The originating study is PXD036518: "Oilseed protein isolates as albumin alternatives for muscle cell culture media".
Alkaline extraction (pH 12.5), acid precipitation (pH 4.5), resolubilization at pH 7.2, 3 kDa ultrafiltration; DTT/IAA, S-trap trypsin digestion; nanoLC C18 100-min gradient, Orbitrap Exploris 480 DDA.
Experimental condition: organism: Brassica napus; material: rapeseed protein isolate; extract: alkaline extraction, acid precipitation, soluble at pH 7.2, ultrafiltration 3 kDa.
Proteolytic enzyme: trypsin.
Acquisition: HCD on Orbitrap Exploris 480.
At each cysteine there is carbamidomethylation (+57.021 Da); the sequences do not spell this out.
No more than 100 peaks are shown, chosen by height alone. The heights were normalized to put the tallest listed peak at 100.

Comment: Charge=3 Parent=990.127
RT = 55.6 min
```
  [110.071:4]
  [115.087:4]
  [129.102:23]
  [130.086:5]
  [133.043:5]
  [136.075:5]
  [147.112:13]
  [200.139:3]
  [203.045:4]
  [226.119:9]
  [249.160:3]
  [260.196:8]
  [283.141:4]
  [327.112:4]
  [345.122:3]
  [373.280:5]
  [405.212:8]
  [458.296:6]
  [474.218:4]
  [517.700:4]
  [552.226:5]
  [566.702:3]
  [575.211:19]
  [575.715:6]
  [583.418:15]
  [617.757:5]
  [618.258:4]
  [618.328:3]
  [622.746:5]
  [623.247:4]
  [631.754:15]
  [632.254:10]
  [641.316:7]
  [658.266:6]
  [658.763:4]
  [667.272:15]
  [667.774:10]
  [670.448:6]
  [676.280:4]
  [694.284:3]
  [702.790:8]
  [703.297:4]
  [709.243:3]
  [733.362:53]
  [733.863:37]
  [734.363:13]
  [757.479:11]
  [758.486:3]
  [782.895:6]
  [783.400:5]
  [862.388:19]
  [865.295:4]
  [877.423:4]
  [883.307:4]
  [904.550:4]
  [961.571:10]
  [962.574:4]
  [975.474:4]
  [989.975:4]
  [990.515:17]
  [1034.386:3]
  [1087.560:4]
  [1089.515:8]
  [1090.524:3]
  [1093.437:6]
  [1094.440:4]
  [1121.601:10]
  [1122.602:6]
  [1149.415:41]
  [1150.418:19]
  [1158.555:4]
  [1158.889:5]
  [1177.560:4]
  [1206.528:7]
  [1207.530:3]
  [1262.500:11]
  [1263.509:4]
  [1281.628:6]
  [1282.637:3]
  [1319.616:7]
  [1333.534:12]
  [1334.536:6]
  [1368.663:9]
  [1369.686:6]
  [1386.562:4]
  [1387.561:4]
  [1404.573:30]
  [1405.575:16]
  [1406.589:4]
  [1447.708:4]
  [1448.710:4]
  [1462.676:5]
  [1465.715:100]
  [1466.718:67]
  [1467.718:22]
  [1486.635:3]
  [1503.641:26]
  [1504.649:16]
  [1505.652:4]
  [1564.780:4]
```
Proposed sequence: KTDESDENDDLAAVPSCCGFSSPLLIK [0.99]
Modifications: only the fixed ones; Calculated monoisotopic mass: 2967.3478 Da; Intensity explained: 81%; Cleavages seen: 19 of 26; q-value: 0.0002; Cleavage: one end was not made by the enzyme
Identified fragments: 129.102 is y(1)-H2O, 130.086 is y(1)-NH3, 133.043 is Imm-C(cam), 147.112 is y(1), 260.196 is y(2), 327.112 is PSC-H2O internal, 345.122 is PSC internal, 373.280 is y(3), 474.218 is b(4), 517.700 is b(9)++, 566.702 is b(10)-NH3++, 575.211 is b(10)++, 575.715 is b(10)++ iso1, 583.418 is y(5), 622.746 is b(11)-H2O++, 623.247 is b(11)-H2O++ iso1, 631.754 is b(11)++, 632.254 is b(11)++ iso1, 641.316 is y(11)++, 658.266 is b(6)-H2O, 667.272 is b(12)++, 667.774 is b(12)++ iso1, 670.448 is y(6), 676.280 is b(6), 694.284 is b(13)-NH3++, 702.790 is b(13)++, 703.297 is b(13)++ iso1, 709.243 is PSCCGF internal, 733.362 is y(13)++, 733.863 is y(13)++ iso1, 734.363 is y(13)++ iso2, 757.479 is y(7), 758.486 is y(7) iso1, 782.895 is y(14)++, 783.400 is y(14)++ iso1, 904.550 is y(8), 961.571 is y(9), 962.574 is y(9) iso1, 1034.386 is b(9), 1121.601 is y(10), 1122.602 is y(10) iso1, 1149.415 is b(10), 1150.418 is b(10) iso1, 1262.500 is b(11), 1263.509 is b(11) iso1, 1281.628 is y(11), 1282.637 is y(11) iso1, 1333.534 is b(12), 1334.536 is b(12) iso1, 1368.663 is y(12), 1386.562 is b(13)-H2O, 1387.561 is b(13)-H2O iso1, 1404.573 is b(13), 1405.575 is b(13) iso1, 1406.589 is b(13) iso2, 1447.708 is y(13)-H2O, 1448.710 is y(13)-H2O iso1, 1465.715 is y(13), 1466.718 is y(13) iso1, 1467.718 is y(13) iso2, 1503.641 is b(14), 1504.649 is b(14) iso1, 1505.652 is b(14) iso2, 1564.780 is y(14)